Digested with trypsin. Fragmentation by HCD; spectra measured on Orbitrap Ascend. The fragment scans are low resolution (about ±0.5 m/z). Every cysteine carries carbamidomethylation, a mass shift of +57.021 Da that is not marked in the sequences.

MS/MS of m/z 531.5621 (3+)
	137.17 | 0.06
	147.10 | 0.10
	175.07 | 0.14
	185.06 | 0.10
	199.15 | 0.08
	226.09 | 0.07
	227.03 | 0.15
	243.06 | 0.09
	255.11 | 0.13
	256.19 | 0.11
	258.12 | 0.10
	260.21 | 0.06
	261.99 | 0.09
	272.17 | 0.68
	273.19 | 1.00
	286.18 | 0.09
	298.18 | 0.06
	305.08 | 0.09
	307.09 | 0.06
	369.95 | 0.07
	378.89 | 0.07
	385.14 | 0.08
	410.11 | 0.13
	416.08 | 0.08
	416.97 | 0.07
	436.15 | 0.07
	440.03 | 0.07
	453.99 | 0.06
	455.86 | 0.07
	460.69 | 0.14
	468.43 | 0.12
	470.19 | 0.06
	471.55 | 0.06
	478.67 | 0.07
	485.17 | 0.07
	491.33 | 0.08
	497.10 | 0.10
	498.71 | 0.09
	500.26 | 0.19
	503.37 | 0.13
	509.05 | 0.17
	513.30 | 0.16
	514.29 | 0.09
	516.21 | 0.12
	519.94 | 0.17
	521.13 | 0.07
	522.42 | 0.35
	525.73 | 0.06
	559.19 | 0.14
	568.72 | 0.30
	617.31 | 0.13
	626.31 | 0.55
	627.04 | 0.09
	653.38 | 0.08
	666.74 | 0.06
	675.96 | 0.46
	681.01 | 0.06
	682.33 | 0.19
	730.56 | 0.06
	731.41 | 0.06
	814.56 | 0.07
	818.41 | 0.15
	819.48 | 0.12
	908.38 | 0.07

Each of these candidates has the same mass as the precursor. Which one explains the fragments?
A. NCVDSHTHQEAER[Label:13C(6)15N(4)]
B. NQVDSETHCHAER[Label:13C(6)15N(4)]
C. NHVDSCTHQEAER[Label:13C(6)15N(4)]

B - NQVDSETHCHAER[Label:13C(6)15N(4)].

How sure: 99%
Peak labels: 185.06 y1, 385.14 y3, 522.42 y4, 261.99 y4^2, 682.33 y5, 410.11 y6^2, 460.69 y7^2, 568.72 y9^2, 626.31 y10^2, 675.96 y11^2, 243.06 b2, 226.09 b2-17